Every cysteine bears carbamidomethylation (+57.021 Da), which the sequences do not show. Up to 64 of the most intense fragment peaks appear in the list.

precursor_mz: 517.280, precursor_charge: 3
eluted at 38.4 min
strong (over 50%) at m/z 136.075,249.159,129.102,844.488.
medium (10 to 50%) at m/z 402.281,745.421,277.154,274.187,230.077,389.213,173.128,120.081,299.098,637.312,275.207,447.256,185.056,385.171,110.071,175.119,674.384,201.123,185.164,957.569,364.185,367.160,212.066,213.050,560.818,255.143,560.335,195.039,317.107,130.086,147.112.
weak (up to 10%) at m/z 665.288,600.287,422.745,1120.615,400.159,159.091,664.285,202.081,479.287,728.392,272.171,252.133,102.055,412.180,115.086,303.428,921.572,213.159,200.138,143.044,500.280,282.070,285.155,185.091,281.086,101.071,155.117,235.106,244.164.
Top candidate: DNSIYIVANIGDKK 0.99
Mods: none | Calculated mass: 1548.8148 Da | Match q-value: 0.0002 | Stretches of unproven order: D1-N2, G11-D12
Fragment assignments:
* 129.102 = y1-H2O
* 130.086 = y1-NH3
* 136.075 = Imm-Y
* 147.112 = y1
* 173.128 = SI-CO internal
* 185.164 = IV-CO internal
* 201.123 = SI internal
* 202.081 = a2
* 212.066 = b2-H2O
* 213.050 = b2-NH3
* 213.159 = IV internal
* 230.077 = b2
* 249.159 = IY-CO internal
* 275.207 = y2
* 277.154 = IY internal
* 285.155 = VAN internal
* 299.098 = b3-H2O
* 317.107 = b3
* 364.185 = SIY internal
* 412.180 = b4-H2O
* 422.745 = y8++
* 447.256 = y4
* 479.287 = y9++
* 560.335 = y5
* 560.818 = y10++
* 674.384 = y6
* 728.392 = y7-NH3
* 745.421 = y7
* 844.488 = y8
* 957.569 = y9
* 1120.615 = y10

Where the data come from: The peptides come from proteins digested with trypsin. Tandem mass spectra were obtained on Q Exactive HF-X.